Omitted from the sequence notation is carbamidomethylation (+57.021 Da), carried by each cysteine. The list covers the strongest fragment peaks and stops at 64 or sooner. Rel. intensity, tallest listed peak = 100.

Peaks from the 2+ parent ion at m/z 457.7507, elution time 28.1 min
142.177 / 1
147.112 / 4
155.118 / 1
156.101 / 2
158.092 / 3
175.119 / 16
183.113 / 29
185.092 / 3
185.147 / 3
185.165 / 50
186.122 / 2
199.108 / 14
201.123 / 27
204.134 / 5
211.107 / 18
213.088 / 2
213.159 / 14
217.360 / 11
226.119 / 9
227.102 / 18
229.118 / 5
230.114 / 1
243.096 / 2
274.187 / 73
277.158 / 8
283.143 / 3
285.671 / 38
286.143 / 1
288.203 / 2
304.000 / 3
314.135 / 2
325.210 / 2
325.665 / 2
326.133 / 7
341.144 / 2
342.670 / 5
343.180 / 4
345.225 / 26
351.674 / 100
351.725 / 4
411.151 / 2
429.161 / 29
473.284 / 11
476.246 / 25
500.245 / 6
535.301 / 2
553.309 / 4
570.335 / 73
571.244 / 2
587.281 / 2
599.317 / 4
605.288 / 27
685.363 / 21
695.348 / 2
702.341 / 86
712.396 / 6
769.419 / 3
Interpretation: LVPESDVR
Confidence in the match: 98%
Modifications: none | Intensity explained: 56%
What each peak is: y1-NH3 (158.09); y1 (175.12); a2 (185.17); internal-PE-CO (199.11); b2 (213.16); internal-PE (227.10); y4-NH3^2 (230.11); y2 (274.19); internal-PES (314.14); y6-H2O^2 (342.67); y6^2 (351.67); internal-PESD (429.16); y4 (476.25); y5-H2O (587.28); y5 (605.29); y6 (702.34)

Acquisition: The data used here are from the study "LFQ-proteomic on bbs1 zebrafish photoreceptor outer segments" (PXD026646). organism=Danio rerio. Experimental condition: material: photoreceptor outer segments (retina); genotype: bbs1 knockout; time: adult, 5 months; extract: sucrose gradient enriched outer segments. Digestion protease: trypsin. Note that the data were acquired on Q Exactive HF with HCD fragmentation.